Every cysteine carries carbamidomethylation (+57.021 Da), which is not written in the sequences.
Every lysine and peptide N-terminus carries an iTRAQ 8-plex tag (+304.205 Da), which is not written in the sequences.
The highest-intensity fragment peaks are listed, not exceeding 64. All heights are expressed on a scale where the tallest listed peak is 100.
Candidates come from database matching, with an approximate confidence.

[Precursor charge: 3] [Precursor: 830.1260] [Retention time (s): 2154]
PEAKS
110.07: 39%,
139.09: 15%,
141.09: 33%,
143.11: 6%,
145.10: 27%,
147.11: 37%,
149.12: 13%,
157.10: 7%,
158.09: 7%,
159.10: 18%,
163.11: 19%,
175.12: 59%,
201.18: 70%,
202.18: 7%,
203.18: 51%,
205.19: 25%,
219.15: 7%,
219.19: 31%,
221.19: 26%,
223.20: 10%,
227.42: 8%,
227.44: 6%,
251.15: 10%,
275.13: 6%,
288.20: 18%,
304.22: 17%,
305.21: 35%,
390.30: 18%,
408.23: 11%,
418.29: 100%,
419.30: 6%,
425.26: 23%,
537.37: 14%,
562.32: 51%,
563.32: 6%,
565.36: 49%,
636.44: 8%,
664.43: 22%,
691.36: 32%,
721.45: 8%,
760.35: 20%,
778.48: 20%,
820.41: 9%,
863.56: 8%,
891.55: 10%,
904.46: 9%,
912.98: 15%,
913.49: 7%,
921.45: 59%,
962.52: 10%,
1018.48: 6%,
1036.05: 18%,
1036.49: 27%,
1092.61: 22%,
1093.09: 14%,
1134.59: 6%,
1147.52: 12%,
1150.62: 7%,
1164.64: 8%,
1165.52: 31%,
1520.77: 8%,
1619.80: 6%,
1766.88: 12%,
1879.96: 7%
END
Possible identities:
  LFVGGIKEDTEEHHLR, probability 0.50
  IFVGGIKEDTEEHHLR, probability 0.50
These differ only by I and L, which have the same mass.
Precursor neutral mass: 2487.356 Da
Peak assignments, assuming the first: 175.12 -> y(1); 288.20 -> y(2); 425.26 -> y(3); 562.32 -> y(4); 691.36 -> y(5); 820.41 -> y(6); 921.45 -> y(7); 1036.49 -> y(8); 1165.52 -> y(9); 912.98 -> y(13)^2; 962.52 -> y(14)^2; 1036.05 -> y(15)^2; 418.29 -> b(1); 565.36 -> b(2); 664.43 -> b(3); 721.45 -> b(4); 778.48 -> b(5); 158.09 -> y(1)-NH3; 408.23 -> y(3)-NH3; 1018.48 -> y(8)-H2O; 1147.52 -> y(9)-H2O; 904.46 -> y(13)-NH3^2; 390.30 -> a(1); 537.37 -> a(2); 636.44 -> a(3); 157.10 -> VG internal; 251.15 -> HL internal; 275.13 -> HH internal; 110.07 -> imm(H)

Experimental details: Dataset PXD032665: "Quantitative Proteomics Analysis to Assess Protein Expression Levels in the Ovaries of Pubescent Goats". Biological source: Capra hircus. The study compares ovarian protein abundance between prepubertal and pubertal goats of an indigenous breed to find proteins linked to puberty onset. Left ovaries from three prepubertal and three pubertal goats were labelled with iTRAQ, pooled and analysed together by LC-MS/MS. Sample conditions: strain: Anhui white goat; material: ovary; itraq mix: prepubertal and pubertal ovaries. Proteins were subjected to digestion with trypsin. Acquired on Q Exactive HF.